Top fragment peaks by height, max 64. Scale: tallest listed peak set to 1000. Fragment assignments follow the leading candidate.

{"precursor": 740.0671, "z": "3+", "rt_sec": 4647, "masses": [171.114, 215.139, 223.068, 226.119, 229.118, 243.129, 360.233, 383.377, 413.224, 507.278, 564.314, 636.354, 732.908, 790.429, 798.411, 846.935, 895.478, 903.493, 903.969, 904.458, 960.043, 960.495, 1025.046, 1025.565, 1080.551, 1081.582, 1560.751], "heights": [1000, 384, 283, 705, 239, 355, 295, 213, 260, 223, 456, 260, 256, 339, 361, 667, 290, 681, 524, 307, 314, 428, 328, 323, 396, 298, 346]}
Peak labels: 413.224 is y7++, 846.935 is b15++, 903.493 is b16++, 1025.565 is y9, 1080.551 is b9
Matches:
* [Gln->pyro-Glu]-QINSLYQHLLTVIADLHEK: 0.50
* AVEILNNAERPVIYAGFGGVK selected as M+1: 0.10
* something unlisted: 0.40
Measured neutral mass: 2217.179 Da

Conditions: Organisms in this study: Streptococcus pneumoniae TIGR4 and Streptococcus pneumoniae D39. Digestion of the proteins employed trypsin. Source instrument: Q Exactive HF.